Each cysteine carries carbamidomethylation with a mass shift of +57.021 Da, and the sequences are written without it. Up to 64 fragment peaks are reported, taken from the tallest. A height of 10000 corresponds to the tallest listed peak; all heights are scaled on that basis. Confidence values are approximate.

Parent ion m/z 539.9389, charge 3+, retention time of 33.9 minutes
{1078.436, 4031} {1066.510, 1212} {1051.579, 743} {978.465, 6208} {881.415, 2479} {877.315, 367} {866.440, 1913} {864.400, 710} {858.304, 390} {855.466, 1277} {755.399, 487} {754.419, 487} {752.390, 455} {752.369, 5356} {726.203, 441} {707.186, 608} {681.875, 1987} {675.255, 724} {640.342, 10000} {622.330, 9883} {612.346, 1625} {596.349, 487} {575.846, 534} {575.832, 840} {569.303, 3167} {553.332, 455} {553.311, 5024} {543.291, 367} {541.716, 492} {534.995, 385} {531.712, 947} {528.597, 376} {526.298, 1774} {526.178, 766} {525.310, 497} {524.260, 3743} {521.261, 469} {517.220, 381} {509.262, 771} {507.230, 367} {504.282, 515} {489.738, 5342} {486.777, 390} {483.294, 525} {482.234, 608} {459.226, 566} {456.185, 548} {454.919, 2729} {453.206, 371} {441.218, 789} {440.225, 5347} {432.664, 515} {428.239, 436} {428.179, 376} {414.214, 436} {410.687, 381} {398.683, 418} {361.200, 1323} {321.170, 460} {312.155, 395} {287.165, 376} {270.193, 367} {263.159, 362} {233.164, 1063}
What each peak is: 361.20: y2 +WR; 524.26: y3 +Y; 752.37: y5 +EV; 881.42: y6 +E; 441.22: y6^2; 978.47: y7 +P; 489.74: y7^2; 440.23: b4; 553.31: b5 +L; 640.34: b6 +S; 866.44: b8 +PE; 507.23: y3-17; 864.40: y6-17; 622.33: b6-18; 312.16: b6-17^2; 612.35: a6
Likeliest peptide: ARPDLSPEEVYWR (confidence 99%)
Mods: none | Monoisotopic mass: 1616.7947 Da | Matched intensity: 62% | Backbone bonds with an ion: 7 of 12 | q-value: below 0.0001 | Species: Caulobacter vibrioides | Measured neutral mass: 1616.795 Da

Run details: The sample originates from Caulobacter vibrioides NA1000. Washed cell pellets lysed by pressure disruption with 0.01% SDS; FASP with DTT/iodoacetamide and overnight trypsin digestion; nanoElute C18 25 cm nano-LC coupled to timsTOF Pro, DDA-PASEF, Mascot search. Peptides were produced with trypsin as the protease. Mass spectrometer used: timsTOF Pro.